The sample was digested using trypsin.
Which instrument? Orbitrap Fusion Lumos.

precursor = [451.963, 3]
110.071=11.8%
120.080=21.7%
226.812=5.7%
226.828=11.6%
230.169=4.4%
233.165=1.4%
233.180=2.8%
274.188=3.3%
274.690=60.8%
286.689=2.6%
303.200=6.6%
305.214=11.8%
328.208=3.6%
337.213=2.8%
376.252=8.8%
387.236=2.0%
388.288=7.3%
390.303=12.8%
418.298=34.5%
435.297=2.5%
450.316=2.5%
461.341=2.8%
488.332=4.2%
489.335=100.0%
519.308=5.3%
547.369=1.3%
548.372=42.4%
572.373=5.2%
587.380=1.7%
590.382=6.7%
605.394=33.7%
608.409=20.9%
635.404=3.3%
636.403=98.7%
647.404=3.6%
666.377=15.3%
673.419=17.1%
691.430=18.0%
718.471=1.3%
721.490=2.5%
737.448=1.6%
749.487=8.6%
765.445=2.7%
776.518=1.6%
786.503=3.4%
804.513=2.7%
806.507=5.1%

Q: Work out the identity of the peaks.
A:
548.372: y2
274.690: y2^2
605.394: y3
303.200: y3^2
718.471: y4
418.298: b1
489.335: b2
636.403: b3
749.487: b4
806.507: b5
587.380: y3-H2O
390.303: a1
461.341: a2
608.409: a3
721.490: a4
120.080: immonium F
305.214: cleaved tag

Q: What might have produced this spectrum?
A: (tmtpro)-IAFLGPK(tmtpro)
Confidence: 95%